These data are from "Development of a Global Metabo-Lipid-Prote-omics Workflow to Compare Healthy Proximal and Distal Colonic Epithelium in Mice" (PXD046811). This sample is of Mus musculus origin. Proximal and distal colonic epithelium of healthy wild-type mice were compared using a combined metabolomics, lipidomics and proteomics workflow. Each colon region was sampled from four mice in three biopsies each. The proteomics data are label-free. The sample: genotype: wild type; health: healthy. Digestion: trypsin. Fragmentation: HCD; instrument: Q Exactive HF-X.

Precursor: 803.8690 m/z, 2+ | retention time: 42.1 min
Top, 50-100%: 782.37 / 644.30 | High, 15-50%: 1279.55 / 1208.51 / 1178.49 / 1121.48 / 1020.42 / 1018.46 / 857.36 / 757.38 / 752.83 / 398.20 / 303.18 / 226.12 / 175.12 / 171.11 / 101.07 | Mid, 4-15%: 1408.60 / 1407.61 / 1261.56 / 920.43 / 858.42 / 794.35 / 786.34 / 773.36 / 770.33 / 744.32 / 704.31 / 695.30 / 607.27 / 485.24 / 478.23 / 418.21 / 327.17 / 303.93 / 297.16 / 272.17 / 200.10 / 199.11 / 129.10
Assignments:
- y1, 175.12
- y2, 303.18
- y3, 418.21
- y5, 644.30
- y6, 757.38
- y7, 858.42
- y8, 1018.46
- y9, 1178.49
- y11^2+, 704.31
- b2, 200.10
- immonium Q, 101.07
Sequences that fit:
#1 (carb)-VGTKC(cam)C(cam)TLPEDQR 80%
Measured neutral mass: 1605.723 Da